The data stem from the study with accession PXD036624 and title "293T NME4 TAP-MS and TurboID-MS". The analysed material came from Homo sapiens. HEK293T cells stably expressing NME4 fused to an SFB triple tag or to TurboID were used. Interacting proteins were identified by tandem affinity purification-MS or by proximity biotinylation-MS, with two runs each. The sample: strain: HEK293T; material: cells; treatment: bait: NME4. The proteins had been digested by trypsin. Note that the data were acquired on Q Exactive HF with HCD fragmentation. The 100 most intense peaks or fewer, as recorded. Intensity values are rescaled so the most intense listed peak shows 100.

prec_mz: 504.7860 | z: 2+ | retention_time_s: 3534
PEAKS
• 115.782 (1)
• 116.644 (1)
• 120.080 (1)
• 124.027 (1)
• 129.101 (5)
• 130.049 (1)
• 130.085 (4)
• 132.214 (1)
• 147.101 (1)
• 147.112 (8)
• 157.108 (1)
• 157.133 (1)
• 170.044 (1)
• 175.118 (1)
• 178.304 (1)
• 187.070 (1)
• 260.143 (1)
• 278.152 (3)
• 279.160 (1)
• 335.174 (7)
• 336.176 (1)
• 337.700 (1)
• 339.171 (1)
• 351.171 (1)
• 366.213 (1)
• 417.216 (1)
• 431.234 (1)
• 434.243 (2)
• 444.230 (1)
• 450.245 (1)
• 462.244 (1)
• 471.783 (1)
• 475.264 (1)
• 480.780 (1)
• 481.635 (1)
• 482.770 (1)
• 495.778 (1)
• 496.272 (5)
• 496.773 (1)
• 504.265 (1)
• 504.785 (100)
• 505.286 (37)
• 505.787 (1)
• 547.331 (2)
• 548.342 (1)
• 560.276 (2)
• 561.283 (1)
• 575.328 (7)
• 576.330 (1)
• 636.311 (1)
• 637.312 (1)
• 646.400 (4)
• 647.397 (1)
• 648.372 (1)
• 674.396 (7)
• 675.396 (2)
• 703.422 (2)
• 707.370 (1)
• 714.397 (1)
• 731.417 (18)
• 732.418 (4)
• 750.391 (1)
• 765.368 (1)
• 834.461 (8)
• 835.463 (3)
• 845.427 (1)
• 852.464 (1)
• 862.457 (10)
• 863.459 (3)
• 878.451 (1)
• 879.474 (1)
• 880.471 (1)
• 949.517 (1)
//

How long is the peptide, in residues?
9 residues long.

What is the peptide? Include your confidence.
* RGFTLVGMK	0.99

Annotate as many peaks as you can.
120.080 imm(F), 129.101 y1-H2O, 130.085 y1-NH3, 147.112 y1, 260.143 y2-H2O, 278.152 y2, 279.160 b5-H2O++, 335.174 y3, 336.176 y3 isotope, 337.700 b6++, 366.213 b7++, 417.216 y4-NH3, 434.243 y4, 444.230 b4-H2O, 462.244 b4, 495.778 parent-H2O++, 496.272 parent-NH3++, 496.773 parent-NH3++ isotope, 504.785 parent++, 505.286 parent++ isotope, 505.787 parent++ 2nd isotope, 547.331 y5, 575.328 b5, 576.330 b5 isotope, 646.400 a6, 647.397 a6 isotope, 648.372 y6, 674.396 b6, 675.396 b6 isotope, 703.422 a7, 714.397 b7-NH3, 731.417 b7, 732.418 b7 isotope, 834.461 a8, 835.463 a8 isotope, 845.427 b8-NH3, 852.464 y8, 862.457 b8, 863.459 b8 isotope

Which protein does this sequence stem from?
Nucleoside diphosphate kinase, mitochondrial (NME4, O00746), residues 64 to 72.

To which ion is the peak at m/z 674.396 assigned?
The signal at m/z 674.396 corresponds to b6, namely the first 6 residues (RGFTLV), charge 1+.

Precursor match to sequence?
Theoretical m/z 504.7866; mass error -1.2 ppm.

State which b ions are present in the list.
b4, b5, b6, b7 and b8.